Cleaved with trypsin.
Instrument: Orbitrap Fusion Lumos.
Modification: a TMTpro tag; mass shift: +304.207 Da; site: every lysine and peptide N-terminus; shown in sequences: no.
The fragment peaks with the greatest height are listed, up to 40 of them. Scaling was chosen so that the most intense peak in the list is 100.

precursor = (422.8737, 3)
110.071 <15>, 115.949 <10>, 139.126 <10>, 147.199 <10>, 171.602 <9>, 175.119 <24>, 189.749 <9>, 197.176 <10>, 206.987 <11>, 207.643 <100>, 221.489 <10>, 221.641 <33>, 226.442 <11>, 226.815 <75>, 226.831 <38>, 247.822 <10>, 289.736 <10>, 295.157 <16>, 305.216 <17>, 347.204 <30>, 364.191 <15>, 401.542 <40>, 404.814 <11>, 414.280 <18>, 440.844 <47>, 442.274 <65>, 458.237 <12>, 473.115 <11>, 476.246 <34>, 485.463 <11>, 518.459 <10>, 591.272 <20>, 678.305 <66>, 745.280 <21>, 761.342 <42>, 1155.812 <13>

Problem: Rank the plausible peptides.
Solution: HM[Oxidation]SDETAR
Estimated probability: 99%

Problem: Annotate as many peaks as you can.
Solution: 678.305 (y6) | 442.274 (b1) | 761.342 (y7-CH4SO) | 401.542 (prec-CH4SO^3) | 476.246 (y4) | 221.641 (b1^2) | 347.204 (y3) | 175.119 (y1) | 591.272 (y5) | 414.280 (a1) | 305.216 (intact tag) | 295.157 (b2^2) | 110.071 (imm H) | 458.237 (y4-H2O)

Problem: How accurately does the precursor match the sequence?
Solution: The m/z should be 422.8738 in theory, so the error is -0.2 ppm.

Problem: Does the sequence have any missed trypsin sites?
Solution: Missed cleavages: none.

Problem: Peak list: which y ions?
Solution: y1, y3, y4, y5 and y6.